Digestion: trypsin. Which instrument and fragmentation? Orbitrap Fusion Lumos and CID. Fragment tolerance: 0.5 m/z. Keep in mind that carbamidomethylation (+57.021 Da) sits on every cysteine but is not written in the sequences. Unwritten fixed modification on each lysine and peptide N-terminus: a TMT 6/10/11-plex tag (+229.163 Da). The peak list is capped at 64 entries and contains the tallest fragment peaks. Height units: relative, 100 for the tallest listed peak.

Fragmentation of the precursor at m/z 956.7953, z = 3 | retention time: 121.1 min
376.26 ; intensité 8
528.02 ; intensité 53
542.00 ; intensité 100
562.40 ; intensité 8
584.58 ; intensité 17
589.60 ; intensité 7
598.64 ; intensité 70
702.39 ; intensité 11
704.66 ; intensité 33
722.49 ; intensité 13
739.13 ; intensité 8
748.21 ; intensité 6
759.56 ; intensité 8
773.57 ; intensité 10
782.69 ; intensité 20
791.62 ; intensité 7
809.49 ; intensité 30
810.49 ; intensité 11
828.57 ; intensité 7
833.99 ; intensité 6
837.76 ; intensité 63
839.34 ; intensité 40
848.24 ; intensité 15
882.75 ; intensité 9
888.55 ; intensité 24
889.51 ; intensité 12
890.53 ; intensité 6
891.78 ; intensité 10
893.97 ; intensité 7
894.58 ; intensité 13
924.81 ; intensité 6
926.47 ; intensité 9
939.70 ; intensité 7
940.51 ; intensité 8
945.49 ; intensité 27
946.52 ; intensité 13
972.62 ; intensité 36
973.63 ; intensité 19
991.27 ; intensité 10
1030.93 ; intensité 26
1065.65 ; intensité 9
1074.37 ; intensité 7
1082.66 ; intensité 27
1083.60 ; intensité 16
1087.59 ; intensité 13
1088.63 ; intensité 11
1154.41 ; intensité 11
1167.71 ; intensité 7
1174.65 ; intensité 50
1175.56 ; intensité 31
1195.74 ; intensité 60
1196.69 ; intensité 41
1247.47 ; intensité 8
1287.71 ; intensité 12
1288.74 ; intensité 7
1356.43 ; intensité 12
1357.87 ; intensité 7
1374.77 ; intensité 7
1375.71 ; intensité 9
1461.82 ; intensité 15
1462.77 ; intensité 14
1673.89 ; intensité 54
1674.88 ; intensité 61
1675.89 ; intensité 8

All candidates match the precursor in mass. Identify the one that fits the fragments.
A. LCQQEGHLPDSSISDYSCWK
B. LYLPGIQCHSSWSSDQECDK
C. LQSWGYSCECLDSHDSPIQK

LCQQEGHLPDSSISDYSCWK, choice A.

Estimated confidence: firm
Ions assigned:
376.26: y1+
542.00: b7++
562.40: y2+
598.64: b8++
704.66: b10++
722.49: y3+
739.13: b11-H2O++
748.21: b11++
759.56: b4+
782.69: b12-H2O++
809.49: y4+
810.49: y4+ 13C
828.57: y12-H2O++
837.76: y12++
848.24: b13++
882.75: b14-H2O++
888.55: b5+
889.51: b5+ 13C
891.78: b14++
893.97: y13++
945.49: b6+
946.52: b6+ 13C
972.62: y5+
973.63: y5+ 13C
991.27: y15++
1030.93: b16++
1074.37: b17++
1082.66: b7+
1083.60: b7+ 13C
1087.59: y6+
1088.63: y6+ 13C
1154.41: b18++
1167.71: a8+
1174.65: y7+
1175.56: y7+ 13C
1195.74: b8+
1196.69: b8+ 13C
1247.47: b19++
1287.71: y8+
1288.74: y8+ 13C
1357.87: y9-NH3+
1374.77: y9+
1461.82: y10+
1462.77: y10+ 13C
1673.89: y12+
1674.88: y12+ 13C